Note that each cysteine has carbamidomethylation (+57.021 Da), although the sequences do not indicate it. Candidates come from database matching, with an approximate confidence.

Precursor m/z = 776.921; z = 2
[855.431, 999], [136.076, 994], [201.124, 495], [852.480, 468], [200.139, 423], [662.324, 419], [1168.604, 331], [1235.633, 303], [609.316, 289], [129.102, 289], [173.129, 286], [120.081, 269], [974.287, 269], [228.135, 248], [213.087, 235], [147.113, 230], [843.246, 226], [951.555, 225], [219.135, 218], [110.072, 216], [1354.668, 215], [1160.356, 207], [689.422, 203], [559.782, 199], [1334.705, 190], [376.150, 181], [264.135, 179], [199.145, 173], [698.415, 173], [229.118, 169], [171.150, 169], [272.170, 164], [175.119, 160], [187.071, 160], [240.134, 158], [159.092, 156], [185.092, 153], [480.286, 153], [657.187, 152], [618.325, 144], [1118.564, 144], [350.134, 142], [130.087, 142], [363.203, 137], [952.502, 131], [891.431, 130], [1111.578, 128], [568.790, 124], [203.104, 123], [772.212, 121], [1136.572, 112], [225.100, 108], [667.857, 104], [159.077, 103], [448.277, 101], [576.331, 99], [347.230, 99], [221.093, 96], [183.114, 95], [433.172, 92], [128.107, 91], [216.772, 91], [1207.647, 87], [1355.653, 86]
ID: NILDRQDPPSVVVT
Match confidence: leaning, 75%
Other contenders: nothing close
Measured neutral mass: 1551.827 Da
Assignments: 855.431 (b7) | 201.124 (y2-H2O) | 200.139 (a2) | 1235.633 (b11) | 609.316 (b11-H2O++) | 228.135 (b2) | 219.135 (y2) | 559.782 (b10-H2O++) | 1334.705 (b12) | 698.415 (y7) | 480.286 (internal-PPSVV) | 618.325 (b11++) | 1118.564 (b10-H2O) | 952.502 (b8) | 568.790 (b10++) | 1136.572 (b10) | 667.857 (b12++) | 1207.647 (a11)

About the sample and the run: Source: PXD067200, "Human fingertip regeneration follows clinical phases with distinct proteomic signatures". Sample species: Homo sapiens. Proteins were cut into peptides with trypsin. The spectra were recorded on Q Exactive HF.